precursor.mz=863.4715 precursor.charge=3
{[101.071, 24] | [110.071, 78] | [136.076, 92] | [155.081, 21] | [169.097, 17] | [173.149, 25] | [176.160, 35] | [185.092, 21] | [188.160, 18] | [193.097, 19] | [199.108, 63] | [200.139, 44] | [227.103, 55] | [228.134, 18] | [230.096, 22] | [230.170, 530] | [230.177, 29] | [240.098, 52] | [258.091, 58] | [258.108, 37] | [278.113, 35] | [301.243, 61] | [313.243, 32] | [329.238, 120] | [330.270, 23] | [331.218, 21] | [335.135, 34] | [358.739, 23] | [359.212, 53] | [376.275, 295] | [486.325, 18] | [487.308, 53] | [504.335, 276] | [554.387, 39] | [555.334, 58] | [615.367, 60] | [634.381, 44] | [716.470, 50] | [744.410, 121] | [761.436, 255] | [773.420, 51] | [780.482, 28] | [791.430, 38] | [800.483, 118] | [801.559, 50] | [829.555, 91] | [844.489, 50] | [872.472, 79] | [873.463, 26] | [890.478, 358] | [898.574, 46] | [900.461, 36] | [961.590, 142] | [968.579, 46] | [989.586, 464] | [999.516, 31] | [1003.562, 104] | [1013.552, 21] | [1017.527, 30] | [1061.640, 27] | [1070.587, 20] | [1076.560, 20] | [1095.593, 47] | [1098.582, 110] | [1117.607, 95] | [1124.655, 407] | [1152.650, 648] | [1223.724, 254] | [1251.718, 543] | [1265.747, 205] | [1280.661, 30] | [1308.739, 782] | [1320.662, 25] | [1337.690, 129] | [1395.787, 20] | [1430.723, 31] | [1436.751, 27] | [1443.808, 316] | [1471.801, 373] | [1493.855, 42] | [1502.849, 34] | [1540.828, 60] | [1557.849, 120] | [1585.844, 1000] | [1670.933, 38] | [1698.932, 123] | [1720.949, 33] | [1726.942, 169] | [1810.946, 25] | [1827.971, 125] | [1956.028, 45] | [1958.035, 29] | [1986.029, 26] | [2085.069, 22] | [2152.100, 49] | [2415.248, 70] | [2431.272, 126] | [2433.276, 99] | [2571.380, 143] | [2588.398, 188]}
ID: [+229.1629]-EK[+229.1629]LC[+57.0215]YVGYNIEQEQK[+229.1629], probability 0.99
Elemental formula: C107[13C]12H189N24[15N]3O34S; Calculated mass: 2587.3925 Da; Bond coverage: 14 of 14; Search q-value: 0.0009; Source protein: Actin-related protein 2 (ACTR2, P61160); Location: 218-232; Precursor neutral mass: 2587.393 Da; Stretches of unproven order: none
Assignments:
y1	376.275
y2	504.335
y4	761.436
y5	890.478
y6	1003.562
y7	1117.607
y8	1280.661
y9	1337.690
y10	1436.751
b1	359.212
b2	716.470
b2++	358.739
b3	829.555
b4	989.586
b5	1152.650
b6	1251.718
b7	1308.739
b8	1471.801
b9	1585.844
b10	1698.932
b11	1827.971
b12	1956.028
b13	2085.069
y2-H2O	486.325
y2-NH3	487.308
y3-H2O	615.367
y4-NH3	744.410
y5-H2O	872.472
y9-NH3	1320.662
b11-NH3	1810.946
a1	331.218
a3	801.559
a4	961.590
a5	1124.655
a6	1223.724
a8	1443.808
a9	1557.849
a10	1670.933
parent	2588.398
int. NI-CO	200.139
int. NI	228.134
int. EQ-H2O	240.098
int. EQ	258.108
int. YN	278.113
int. GYN	335.135
imm(Q)	101.071
imm(Y)	136.076
intact tag	230.170

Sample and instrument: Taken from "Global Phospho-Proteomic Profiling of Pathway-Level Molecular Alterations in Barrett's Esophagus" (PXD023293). Species: Homo sapiens. Biopsies lysed in 8 M urea, homogenized, reduced/alkylated, trypsin digested, TMT-11plex labelled and pooled; offline reverse-phase fractionation (discovery cohort); TiO2 phosphopeptide enrichment; Easy nLC 1200 nanoflow LC on Q Exactive HF-X, HCD; MaxQuant search. Sample conditions: material: esophageal biopsy; multiplexed: Barrett's esophagus, paired adjacent normal and non-Barrett's control biopsies. Digested with trypsin. Instrument | Q Exactive HF-X. Multiply charged fragments may be listed at their singly charged m/z, since the data were charge-deconvoluted.